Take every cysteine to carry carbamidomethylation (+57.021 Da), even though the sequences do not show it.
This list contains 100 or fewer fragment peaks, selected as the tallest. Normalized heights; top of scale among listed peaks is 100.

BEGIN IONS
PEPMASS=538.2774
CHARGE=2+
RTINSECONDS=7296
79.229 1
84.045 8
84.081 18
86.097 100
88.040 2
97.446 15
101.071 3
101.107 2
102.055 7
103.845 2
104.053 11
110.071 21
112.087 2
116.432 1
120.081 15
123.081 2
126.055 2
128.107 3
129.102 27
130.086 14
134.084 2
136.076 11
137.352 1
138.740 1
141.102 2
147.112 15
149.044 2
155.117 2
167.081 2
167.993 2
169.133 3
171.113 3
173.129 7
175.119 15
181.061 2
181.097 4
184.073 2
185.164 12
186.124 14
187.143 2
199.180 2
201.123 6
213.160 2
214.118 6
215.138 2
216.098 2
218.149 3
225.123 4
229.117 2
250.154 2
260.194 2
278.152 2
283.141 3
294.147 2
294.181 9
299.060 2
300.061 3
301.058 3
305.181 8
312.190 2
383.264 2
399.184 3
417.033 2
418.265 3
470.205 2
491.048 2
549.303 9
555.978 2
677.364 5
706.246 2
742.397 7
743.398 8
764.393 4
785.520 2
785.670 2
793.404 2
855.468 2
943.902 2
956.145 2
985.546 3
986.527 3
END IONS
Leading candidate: [-17.0265]-QSLSQMLSAK
Estimated confidence: 0.99
Not ruled out: none
Mods: cyclisation to pyroglutamate on the N-terminus; Molecular formula: C45H78N12O16S; Theoretical neutral mass: 1074.5379 Da; Precursor mass error: +2.1 ppm; Backbone bonds with an ion: 7 of 9; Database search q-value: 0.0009; Source protein: Coatomer subunit beta (Copb1, Q9JIF7); Protein positions: 637-646; Precursor neutral mass: 1074.540 Da; Order taken from the database: Q1-L3
Peaks accounted for:
imm L/I: 86.097
y1-H2O: 129.102
imm K-NH3: 84.081
y1: 147.112
y1-NH3: 130.086
imm M: 104.053
y5: 549.303
a1: 84.045
y3: 305.181
y2-NH3: 201.123
y6: 677.364
y7: 764.393
y4: 418.265
y2: 218.149
b4: 399.184
imm Q: 101.071
b3-H2O: 294.147
imm K: 101.107
b2-H2O: 181.061

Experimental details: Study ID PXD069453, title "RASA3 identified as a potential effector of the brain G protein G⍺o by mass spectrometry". Species: Mus musculus. Conditions of this sample: material: whole brain lysate immunoprecipitate; treatment: anti-Gαo IP, GDP; dose: 100 µM nucleotide; extract: gel plug in-gel tryptic digest. The proteins had been digested by trypsin. The measurements used Q Exactive Plus as the mass spectrometer and HCD for fragmentation.